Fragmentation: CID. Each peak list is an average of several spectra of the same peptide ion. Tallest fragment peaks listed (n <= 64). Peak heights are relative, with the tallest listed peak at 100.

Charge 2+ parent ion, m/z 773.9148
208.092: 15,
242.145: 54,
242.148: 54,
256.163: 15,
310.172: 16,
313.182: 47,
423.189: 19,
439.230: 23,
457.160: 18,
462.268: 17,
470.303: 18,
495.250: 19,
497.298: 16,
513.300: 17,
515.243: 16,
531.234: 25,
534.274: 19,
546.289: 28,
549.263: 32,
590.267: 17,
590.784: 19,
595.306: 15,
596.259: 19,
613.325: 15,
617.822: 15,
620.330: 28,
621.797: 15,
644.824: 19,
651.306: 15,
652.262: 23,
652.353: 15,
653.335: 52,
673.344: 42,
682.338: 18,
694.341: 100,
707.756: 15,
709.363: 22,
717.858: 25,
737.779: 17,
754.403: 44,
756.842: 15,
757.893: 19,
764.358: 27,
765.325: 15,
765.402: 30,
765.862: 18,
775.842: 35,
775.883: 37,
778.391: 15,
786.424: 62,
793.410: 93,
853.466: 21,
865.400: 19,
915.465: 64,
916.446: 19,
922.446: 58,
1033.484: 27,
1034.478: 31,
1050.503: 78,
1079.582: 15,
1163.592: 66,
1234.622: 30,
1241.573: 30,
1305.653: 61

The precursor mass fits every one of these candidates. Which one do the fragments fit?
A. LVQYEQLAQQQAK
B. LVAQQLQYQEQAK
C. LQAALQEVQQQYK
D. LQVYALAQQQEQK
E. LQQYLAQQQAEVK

C, that is, LQAALQEVQQQYK.

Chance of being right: 99%
Marked peaks:
internal LQ: 242.15
b2: 242.15
internal AAL: 256.16
y2: 310.17
b3: 313.18
b5: 497.30
y4-NH3: 549.26
y10++: 617.82
y11-NH3++: 644.82
y11++: 653.34
y5: 694.34
b7: 754.40
parent-NH3++: 765.40
y6: 793.41
b8: 853.47
y7: 922.45
y8-NH3: 1033.48
y8-NH3 iso1: 1034.48
y8: 1050.50
y9: 1163.59
y10: 1234.62
y11: 1305.65